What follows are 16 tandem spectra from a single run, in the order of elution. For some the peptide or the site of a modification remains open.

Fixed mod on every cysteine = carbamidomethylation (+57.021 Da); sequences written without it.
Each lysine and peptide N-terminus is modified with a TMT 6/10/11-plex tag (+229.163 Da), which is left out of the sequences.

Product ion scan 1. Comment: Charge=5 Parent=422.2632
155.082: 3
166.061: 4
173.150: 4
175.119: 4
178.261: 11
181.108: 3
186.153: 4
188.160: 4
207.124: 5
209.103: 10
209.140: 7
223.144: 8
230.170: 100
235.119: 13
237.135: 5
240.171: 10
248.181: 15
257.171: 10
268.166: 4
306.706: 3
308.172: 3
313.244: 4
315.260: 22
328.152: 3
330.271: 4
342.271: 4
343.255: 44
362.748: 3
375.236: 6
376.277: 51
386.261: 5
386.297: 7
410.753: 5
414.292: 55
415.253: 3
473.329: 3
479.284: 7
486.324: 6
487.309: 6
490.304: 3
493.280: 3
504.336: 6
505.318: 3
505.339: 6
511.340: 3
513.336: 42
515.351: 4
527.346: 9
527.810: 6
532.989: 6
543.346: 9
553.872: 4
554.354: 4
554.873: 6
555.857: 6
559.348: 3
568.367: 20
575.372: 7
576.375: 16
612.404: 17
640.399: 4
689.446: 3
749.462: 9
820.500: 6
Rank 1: IAPGAGKPHAHVHK (high, 99%)
Peak annotations: y_1 = 376.277, y_2 = 513.336, y_2^2 = 257.171, y_3 = 612.404, y_3^2 = 306.706, y_4 = 749.462, y_4^2 = 375.236, y_5 = 820.500, y_5^2 = 410.753, y_6^2 = 479.284, y_7^2 = 527.810, y_9^3 = 490.304, y_11^3 = 532.989, b_1 = 343.255, b_2 = 414.292, b_3 = 511.340, b_4 = 568.367, b_7^2 = 527.346, a_1 = 315.260, a_2 = 386.297, int. PG = 155.082, int. HA-CO = 181.108, int. PH-CO = 207.124, int. HA = 209.103, int. HV-CO = 209.140, int. PH = 235.119, int. HV = 237.135, int. AHV = 308.172, int. AGK = 486.324, int. GAGK = 543.346, int. PGAGK = 640.399, whole tag = 230.170

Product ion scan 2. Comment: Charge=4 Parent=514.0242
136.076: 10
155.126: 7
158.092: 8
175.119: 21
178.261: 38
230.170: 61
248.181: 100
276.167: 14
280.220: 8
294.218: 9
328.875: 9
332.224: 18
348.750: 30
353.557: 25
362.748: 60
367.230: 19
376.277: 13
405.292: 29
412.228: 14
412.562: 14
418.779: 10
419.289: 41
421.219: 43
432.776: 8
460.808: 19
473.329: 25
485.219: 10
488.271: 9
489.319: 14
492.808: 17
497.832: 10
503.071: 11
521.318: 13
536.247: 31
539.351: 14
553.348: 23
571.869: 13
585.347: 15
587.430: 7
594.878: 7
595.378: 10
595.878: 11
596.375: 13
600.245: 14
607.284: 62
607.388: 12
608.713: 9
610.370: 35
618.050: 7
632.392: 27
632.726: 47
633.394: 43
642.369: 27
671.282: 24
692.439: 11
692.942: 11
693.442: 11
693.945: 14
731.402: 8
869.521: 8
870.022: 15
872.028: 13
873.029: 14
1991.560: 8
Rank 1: KHIM[+15.9949]GQNVADYM[+15.9949]R (high, 99%)
Peak annotations: y_1 = 175.119, y_3 = 485.219, y_4 = 600.245, y_5 = 671.282, b_1 = 587.430, b_1^2 = 294.218, b_2^2 = 362.748, b_3^2 = 419.289, b_4^2 = 492.808, b_4^3 = 328.875, b_5^2 = 521.318, b_6^2 = 585.347, b_7^2 = 642.369, y_1-NH3 = 158.092, y_3-CH4SO = 421.219, y_4-CH4SO = 536.247, y_5-CH4SO = 607.284, imm. Y = 136.076, whole tag = 230.170

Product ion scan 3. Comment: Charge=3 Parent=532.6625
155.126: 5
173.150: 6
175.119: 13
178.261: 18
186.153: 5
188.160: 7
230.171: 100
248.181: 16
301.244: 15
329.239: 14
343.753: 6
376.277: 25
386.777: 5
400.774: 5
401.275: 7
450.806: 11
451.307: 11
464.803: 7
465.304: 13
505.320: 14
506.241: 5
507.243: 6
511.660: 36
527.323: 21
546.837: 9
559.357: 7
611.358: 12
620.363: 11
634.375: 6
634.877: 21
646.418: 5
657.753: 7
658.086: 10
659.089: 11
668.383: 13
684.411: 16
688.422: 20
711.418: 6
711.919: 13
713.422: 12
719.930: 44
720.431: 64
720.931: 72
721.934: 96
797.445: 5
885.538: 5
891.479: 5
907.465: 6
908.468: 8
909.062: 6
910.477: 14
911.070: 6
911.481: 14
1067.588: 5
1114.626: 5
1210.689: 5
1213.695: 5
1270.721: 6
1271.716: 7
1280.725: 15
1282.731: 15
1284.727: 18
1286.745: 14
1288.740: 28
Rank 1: VKNQYEK (fairly high, 90%)
Peak annotations: y_1 = 376.277, y_2 = 505.320, y_3 = 668.383, y_5 = 910.477, y_6^2 = 634.375, b_1 = 329.239, b_2^2 = 343.753, b_3^2 = 400.774, b_4^2 = 464.803, a_1 = 301.244, whole tag = 230.171, y_5 isotope = 911.481

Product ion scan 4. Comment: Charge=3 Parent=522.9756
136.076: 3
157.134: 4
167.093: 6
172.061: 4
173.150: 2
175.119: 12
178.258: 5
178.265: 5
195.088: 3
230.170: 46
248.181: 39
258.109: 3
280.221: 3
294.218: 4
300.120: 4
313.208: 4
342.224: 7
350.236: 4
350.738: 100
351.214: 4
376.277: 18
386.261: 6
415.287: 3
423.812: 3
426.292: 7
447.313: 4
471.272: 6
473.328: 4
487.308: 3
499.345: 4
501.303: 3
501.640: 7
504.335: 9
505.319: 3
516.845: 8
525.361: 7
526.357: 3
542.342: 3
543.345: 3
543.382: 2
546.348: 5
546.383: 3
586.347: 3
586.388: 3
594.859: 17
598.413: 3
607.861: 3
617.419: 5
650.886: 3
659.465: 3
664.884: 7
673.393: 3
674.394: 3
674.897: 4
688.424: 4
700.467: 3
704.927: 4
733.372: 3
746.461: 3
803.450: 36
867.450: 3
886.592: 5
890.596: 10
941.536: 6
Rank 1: M[+15.9949]LVYDPAKR (low, 45%)
Peak annotations: y_1 = 175.119, y_4 = 700.467, y_4^2 = 350.738, b_5 = 867.450, y_3-NH3 = 586.388, y_4-NH3^2 = 342.224, b_2-CH4SO = 426.292, b_3-CH4SO = 525.361, b_4-CH4SO = 688.424, b_5-CH4SO = 803.450, p-CH4SO^3 = 501.640, int. PAK = 526.357, imm. Y = 136.076, whole tag = 230.170

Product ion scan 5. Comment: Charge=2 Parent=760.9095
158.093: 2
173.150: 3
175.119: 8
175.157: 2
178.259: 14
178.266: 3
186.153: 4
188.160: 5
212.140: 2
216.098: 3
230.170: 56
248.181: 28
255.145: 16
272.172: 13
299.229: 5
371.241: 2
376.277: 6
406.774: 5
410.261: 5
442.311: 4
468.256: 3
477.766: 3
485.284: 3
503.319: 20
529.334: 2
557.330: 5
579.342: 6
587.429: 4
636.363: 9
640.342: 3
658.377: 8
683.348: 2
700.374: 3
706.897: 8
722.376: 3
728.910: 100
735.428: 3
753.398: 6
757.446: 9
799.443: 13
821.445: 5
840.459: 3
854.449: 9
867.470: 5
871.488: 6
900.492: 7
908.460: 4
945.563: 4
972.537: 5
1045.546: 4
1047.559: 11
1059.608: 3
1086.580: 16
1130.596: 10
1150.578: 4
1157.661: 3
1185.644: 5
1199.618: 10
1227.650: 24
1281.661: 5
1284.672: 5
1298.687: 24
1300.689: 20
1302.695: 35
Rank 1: PM[+15.9949]FTVNTNVPR (high, 99%)
Peak annotations: y_1 = 175.119, y_2 = 272.172, y_3 = 371.241, y_4 = 485.284, y_6 = 700.374, y_7 = 799.443, y_8 = 900.492, y_9 = 1047.559, b_4 = 722.376, b_5 = 821.445, b_8 = 1150.578, y_1-NH3 = 158.093, y_2-NH3 = 255.145, y_4-NH3 = 468.256, y_6-NH3 = 683.348, y_10-CH4SO = 1130.596, b_2-CH4SO = 410.261, b_3-CH4SO = 557.330, b_4-CH4SO = 658.377, b_5-CH4SO = 757.446, b_6-CH4SO = 871.488, b_7-CH4SO = 972.537, b_8-CH4SO = 1086.580, b_9-CH4SO = 1185.644, a_1 = 299.229, p-CH4SO^2 = 728.910, whole tag = 230.170

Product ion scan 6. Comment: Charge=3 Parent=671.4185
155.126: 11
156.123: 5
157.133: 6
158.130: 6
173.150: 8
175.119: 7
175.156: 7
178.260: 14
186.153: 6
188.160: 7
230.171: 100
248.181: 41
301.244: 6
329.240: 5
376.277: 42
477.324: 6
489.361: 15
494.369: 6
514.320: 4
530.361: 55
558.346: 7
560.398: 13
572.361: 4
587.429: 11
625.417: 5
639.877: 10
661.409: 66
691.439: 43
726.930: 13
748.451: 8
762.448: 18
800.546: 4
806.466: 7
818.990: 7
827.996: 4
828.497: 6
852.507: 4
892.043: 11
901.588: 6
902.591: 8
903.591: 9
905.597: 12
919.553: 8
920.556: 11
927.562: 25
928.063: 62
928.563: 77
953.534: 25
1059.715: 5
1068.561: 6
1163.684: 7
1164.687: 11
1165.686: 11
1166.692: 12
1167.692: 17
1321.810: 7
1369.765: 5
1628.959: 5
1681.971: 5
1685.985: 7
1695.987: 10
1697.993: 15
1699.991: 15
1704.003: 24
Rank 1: KKDFDMALK (high, 99%)
Peak annotations: y_1 = 376.277, y_2 = 489.361, y_3 = 560.398, y_4 = 691.439, y_5 = 806.466, y_6 = 953.534, y_7 = 1068.561, b_1 = 587.429, b_3 = 1059.715, b_3^2 = 530.361, b_5 = 1321.810, b_5^2 = 661.409, b_6^2 = 726.930, b_7^2 = 762.448, b_8^2 = 818.990, whole tag = 230.171

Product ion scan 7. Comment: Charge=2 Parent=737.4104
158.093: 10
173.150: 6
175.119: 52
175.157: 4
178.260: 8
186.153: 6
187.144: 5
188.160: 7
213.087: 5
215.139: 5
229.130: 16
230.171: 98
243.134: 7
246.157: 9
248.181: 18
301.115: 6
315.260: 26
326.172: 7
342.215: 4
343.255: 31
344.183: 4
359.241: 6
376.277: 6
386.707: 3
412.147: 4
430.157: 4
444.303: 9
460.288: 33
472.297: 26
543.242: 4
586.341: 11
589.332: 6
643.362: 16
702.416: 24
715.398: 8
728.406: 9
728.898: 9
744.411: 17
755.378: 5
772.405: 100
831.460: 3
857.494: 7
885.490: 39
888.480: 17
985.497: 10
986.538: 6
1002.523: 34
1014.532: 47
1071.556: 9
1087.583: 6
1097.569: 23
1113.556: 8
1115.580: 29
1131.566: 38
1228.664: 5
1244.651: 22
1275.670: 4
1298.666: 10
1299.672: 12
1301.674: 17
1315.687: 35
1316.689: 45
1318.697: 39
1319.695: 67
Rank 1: LENGEIETIAR (high, 99%)
Peak annotations: y_1 = 175.119, y_2 = 246.157, y_3 = 359.241, y_4 = 460.288, y_5 = 589.332, y_6 = 702.416, y_7 = 831.460, y_8 = 888.480, y_9 = 1002.523, y_10 = 1131.566, b_1 = 343.255, b_2 = 472.297, b_3 = 586.341, b_4 = 643.362, b_5 = 772.405, b_6 = 885.490, b_7 = 1014.532, b_8 = 1115.580, b_9 = 1228.664, y_1-NH3 = 158.093, y_2-NH3 = 229.130, y_3-NH3 = 342.215, y_9-NH3 = 985.497, y_10-H2O = 1113.556, b_5-NH3 = 755.378, b_8-H2O = 1097.569, a_1 = 315.260, a_2 = 444.303, a_5 = 744.411, a_6 = 857.494, a_7 = 986.538, a_8 = 1087.583, p-H2O^2 = 728.406, p-NH3^2 = 728.898, int. TI-CO = 187.144, int. TI = 215.139, int. EI = 243.134, int. ENG = 301.115, int. IET-H2O = 326.172, int. IET = 344.183, int. ENGE = 430.157, whole tag = 230.171

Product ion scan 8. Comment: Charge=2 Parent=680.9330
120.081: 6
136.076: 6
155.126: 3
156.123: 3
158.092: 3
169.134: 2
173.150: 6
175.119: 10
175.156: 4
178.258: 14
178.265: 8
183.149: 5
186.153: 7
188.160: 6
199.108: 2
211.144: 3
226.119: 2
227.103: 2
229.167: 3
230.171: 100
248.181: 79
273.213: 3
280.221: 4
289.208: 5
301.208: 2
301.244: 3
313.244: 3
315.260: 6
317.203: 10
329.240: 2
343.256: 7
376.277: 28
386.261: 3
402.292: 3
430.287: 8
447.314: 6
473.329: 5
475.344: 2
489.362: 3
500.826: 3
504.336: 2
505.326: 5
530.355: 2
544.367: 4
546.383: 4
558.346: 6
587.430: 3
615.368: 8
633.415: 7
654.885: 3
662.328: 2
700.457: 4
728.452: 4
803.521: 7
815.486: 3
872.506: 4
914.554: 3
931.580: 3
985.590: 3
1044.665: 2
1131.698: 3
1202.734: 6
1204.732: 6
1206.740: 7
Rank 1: SLQGISGLK (high, 99%)
Peak annotations: y_1 = 376.277, y_2 = 489.362, y_3 = 546.383, y_4 = 633.415, y_6 = 803.521, y_7 = 931.580, y_8 = 1044.665, b_1 = 317.203, b_2 = 430.287, b_3 = 558.346, b_4 = 615.368, b_5 = 728.452, b_6 = 815.486, b_7 = 872.506, b_8 = 985.590, y_7-NH3 = 914.554, a_1 = 289.208, a_2 = 402.292, a_3 = 530.355, a_5 = 700.457, whole tag = 230.171

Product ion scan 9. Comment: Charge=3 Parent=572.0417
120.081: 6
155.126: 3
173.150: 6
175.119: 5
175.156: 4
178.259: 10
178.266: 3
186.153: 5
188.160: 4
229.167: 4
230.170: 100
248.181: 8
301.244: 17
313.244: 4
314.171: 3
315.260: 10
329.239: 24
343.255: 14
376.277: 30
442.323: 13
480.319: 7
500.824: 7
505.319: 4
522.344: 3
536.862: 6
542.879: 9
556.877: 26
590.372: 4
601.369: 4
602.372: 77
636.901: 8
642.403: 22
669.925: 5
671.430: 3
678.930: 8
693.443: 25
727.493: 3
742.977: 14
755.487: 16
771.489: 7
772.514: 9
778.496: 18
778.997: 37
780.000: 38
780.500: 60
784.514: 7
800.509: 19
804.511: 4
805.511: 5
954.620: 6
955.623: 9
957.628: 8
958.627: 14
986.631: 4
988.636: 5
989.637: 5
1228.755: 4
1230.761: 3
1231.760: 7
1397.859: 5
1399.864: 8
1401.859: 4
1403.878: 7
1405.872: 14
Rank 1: VLEALKPEK (high, 99%)
Peak annotations: y_1 = 376.277, y_2 = 505.319, y_3 = 602.372, y_4^2 = 480.319, y_5^2 = 536.862, y_7^2 = 636.901, y_8^2 = 693.443, b_1 = 329.239, b_2 = 442.323, b_4 = 642.403, b_5 = 755.487, b_6^2 = 556.877, b_8^2 = 669.925, a_1 = 301.244, a_5 = 727.493, int. LEA = 314.171, int. EALK = 671.430, whole tag = 230.170

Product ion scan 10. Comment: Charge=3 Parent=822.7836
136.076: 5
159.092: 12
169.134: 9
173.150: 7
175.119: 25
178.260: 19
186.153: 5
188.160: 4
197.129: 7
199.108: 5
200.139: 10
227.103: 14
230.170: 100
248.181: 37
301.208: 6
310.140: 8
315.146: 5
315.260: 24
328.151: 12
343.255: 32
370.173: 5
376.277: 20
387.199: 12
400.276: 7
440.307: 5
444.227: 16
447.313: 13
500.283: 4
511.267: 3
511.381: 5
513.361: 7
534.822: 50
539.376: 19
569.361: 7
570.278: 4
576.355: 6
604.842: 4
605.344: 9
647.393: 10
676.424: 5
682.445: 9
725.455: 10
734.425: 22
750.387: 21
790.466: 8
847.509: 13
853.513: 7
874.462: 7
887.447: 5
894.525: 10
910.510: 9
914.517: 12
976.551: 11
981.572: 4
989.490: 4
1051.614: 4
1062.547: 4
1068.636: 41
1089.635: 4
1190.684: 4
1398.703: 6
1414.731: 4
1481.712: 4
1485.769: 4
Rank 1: LPVWQQACADPNKIPDR (high, 99%)
Peak annotations: y_1 = 175.119, y_3 = 387.199, y_4 = 500.283, y_7 = 1068.636, y_7^2 = 534.822, y_10 = 1414.731, y_11 = 1485.769, y_16^2 = 1062.547, b_1 = 343.255, b_2 = 440.307, b_3 = 539.376, b_4 = 725.455, b_5 = 853.513, b_6 = 981.572, b_10 = 1398.703, y_3-NH3 = 370.173, y_7-NH3 = 1051.614, a_1 = 315.260, a_3 = 511.381, int. PVWQ = 511.267, int. PNK = 569.361, int. PNKI = 682.445, int. PNKIPD = 894.525, imm. W = 159.092, whole tag = 230.170

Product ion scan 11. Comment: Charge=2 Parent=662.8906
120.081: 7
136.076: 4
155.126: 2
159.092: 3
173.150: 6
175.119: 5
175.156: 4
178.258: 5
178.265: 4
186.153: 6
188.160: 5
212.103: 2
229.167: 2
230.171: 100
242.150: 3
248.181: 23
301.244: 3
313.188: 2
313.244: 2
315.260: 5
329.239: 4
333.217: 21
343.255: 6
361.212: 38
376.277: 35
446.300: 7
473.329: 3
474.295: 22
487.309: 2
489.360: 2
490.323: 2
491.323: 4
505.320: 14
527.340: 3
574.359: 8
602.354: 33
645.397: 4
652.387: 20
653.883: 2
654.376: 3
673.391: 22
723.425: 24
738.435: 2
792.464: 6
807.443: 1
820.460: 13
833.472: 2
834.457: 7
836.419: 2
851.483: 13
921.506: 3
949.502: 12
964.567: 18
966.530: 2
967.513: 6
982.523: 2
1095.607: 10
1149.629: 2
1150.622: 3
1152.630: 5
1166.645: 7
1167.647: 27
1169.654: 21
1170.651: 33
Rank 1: MLQAFEK (high, 99%)
Peak annotations: y_1 = 376.277, y_2 = 505.320, y_3 = 652.387, y_4 = 723.425, y_5 = 851.483, y_6 = 964.567, b_1 = 361.212, b_2 = 474.295, b_3 = 602.354, b_4 = 673.391, b_5 = 820.460, b_6 = 949.502, y_2-H2O = 487.309, y_5-H2O = 833.472, y_5-NH3 = 834.457, a_1 = 333.217, a_2 = 446.300, a_3 = 574.359, a_4 = 645.397, a_5 = 792.464, a_6 = 921.506, p-H2O^2 = 653.883, p-NH3^2 = 654.376, int. LQ = 242.150, int. LQA = 313.188, imm. F = 120.081, whole tag = 230.171

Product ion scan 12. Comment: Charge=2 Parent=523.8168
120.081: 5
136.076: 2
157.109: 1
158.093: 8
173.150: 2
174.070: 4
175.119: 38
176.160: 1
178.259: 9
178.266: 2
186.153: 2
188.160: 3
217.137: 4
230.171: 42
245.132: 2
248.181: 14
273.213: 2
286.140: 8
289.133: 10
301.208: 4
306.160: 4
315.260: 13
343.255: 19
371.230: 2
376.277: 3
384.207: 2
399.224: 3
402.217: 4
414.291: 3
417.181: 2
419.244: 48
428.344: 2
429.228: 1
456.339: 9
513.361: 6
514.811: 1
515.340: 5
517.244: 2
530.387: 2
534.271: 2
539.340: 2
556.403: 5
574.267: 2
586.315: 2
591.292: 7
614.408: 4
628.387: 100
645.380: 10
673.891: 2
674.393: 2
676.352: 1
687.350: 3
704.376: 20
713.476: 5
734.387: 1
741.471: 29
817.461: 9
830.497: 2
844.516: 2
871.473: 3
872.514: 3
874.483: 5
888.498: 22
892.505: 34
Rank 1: ILGDLMR (high, 99%)
Peak annotations: y_1 = 175.119, y_2 = 306.160, y_3 = 419.244, y_4 = 534.271, y_5 = 591.292, y_6 = 704.376, b_1 = 343.255, b_2 = 456.339, b_3 = 513.361, b_4 = 628.387, b_5 = 741.471, b_6 = 872.514, y_1-H2O = 157.109, y_1-NH3 = 158.093, y_2-NH3 = 289.133, y_3-NH3 = 402.217, y_4-NH3 = 517.244, y_5-NH3 = 574.267, y_6-NH3 = 687.350, a_1 = 315.260, a_2 = 428.344, a_5 = 713.476, a_6 = 844.516, p-H2O^2 = 514.811, int. LM-CO = 217.137, int. LM = 245.132, int. LGD = 286.140, int. LGDL = 399.224, int. GDLM = 417.181, whole tag = 230.171

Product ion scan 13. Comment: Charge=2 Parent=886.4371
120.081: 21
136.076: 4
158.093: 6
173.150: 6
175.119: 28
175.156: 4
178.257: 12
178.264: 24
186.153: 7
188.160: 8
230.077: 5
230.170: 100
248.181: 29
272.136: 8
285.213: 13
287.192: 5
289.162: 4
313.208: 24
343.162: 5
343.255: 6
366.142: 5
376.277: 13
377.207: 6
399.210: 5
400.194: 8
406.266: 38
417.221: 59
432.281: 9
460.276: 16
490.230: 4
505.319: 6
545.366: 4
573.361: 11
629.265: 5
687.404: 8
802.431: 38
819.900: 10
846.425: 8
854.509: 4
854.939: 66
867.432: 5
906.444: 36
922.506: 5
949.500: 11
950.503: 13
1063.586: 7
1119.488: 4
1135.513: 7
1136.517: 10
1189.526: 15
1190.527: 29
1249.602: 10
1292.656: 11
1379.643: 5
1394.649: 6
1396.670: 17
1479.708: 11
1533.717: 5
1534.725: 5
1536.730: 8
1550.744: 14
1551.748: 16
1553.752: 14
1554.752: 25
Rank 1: M[+15.9949]FLNDFLNDQNR (high, 99%)
Peak annotations: y_1 = 175.119, y_2 = 289.162, y_3 = 417.221, y_7 = 906.444, y_9 = 1135.513, b_1 = 377.207, y_1-NH3 = 158.093, y_2-NH3 = 272.136, y_3-H2O = 399.210, y_3-NH3 = 400.194, y_5-NH3 = 629.265, b_2-CH4SO = 460.276, b_3-CH4SO = 573.361, b_4-CH4SO = 687.404, b_5-CH4SO = 802.431, b_6-CH4SO = 949.500, int. LND = 343.162, int. FLND = 490.230, imm. F = 120.081, whole tag = 230.170

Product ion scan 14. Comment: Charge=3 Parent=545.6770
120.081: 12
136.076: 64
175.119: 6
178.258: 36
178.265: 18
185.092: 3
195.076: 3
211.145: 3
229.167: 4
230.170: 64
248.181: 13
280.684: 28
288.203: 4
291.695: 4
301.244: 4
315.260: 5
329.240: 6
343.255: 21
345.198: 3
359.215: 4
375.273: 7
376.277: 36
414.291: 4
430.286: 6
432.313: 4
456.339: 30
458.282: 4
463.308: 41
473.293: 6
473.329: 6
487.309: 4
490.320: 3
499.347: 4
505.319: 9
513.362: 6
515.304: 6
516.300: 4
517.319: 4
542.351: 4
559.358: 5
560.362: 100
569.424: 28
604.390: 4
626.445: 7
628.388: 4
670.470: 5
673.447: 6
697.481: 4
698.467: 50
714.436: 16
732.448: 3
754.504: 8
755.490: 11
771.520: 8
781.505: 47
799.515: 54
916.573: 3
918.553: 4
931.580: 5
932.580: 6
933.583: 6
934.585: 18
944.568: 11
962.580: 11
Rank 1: LLLETYLPSK (high, 99%)
Peak annotations: y_1 = 376.277, y_2 = 463.308, y_3 = 560.362, y_3^2 = 280.684, y_4 = 673.447, b_1 = 343.255, b_2 = 456.339, b_3 = 569.424, b_4 = 698.467, b_5 = 799.515, b_6 = 962.580, y_3-H2O = 542.351, b_5-H2O = 781.505, b_6-H2O = 944.568, a_1 = 315.260, a_4 = 670.470, a_5 = 771.520, a_6 = 934.585, int. PS = 185.092, int. LP = 211.145, imm. Y = 136.076, whole tag = 230.170

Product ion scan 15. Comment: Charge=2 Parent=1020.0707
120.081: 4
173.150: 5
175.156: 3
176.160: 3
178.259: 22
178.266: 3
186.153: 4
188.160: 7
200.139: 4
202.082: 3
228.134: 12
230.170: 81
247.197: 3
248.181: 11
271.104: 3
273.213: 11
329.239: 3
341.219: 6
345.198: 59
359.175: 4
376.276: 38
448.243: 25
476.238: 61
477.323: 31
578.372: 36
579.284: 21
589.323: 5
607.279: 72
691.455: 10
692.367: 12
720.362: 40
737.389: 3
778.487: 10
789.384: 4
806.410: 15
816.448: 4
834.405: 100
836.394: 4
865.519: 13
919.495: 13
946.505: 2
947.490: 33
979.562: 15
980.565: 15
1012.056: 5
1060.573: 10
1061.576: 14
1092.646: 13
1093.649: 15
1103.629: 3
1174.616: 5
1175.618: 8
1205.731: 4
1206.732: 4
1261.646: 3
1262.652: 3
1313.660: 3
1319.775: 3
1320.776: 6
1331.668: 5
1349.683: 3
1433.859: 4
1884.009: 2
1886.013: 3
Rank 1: DMMLNIINSSITTK (high, 99%)
Peak annotations: y_1 = 376.276, y_2 = 477.323, y_3 = 578.372, y_4 = 691.455, y_5 = 778.487, y_6 = 865.519, y_7 = 979.562, y_8 = 1092.646, y_9 = 1205.731, y_10 = 1319.775, b_1 = 345.198, b_2 = 476.238, b_3 = 607.279, b_4 = 720.362, b_5 = 834.405, b_6 = 947.490, b_7 = 1060.573, b_8 = 1174.616, b_9 = 1261.646, a_2 = 448.243, a_3 = 579.284, a_4 = 692.367, a_5 = 806.410, a_6 = 919.495, int. LN-CO = 200.139, int. NS = 202.082, int. LN = 228.134, int. LNI = 341.219, int. MLN = 359.175, whole tag = 230.170, y_7 isotope = 980.565, y_8 isotope = 1093.649, y_9 isotope = 1206.732, b_9 isotope = 1262.652

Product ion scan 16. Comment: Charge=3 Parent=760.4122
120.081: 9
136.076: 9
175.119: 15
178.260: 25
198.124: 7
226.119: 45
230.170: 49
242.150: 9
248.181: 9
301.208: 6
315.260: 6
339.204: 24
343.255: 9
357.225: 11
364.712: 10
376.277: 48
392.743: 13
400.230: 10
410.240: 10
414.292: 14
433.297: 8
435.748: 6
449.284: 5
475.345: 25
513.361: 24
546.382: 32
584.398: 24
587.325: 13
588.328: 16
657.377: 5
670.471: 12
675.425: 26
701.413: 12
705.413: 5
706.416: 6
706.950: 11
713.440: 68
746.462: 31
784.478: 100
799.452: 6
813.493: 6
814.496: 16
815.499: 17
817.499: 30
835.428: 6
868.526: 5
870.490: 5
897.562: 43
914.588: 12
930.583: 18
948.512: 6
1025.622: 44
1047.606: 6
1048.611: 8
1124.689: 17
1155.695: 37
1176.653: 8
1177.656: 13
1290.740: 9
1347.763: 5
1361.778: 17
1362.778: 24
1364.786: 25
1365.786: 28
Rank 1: ADLQAAAAQYVLALTGSSSGR (fairly high, 90%)
Peak annotations: y_1 = 175.119, y_9 = 835.428, y_10 = 948.512, b_1 = 301.208, b_4 = 657.377, b_6 = 799.452, b_7 = 870.490, imm. Y = 136.076, whole tag = 230.170
Probably co-isolated: ALVAEALQVPQLAAEAVK (3+, m/z 760.46): y_1 = 376.277, b_2 = 414.292, y_2 = 475.345, b_3 = 513.361, y_3 = 546.382, b_4 = 584.398, y_4 = 675.425, b_5 = 713.440, y_5 = 746.462, b_6 = 784.478, y_6 = 817.499, b_7 = 897.562, y_7 = 930.583, b_8 = 1025.622, b_9 = 1124.689, y_9 = 1155.695

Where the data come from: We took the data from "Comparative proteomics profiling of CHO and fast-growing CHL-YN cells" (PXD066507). Origin (species): Cricetulus griseus. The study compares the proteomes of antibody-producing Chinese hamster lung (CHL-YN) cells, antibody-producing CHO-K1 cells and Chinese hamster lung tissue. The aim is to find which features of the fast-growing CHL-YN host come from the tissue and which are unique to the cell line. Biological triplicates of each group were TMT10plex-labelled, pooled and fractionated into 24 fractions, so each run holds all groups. Recorded for this sample: tmt channels: CHO-K1-IgG cells, CHL-YN-IgG cells, lung tissue (triplicates); fraction: 24. Proteolysis: trypsin. Spectra were recorded on Orbitrap Fusion Lumos using HCD fragmentation.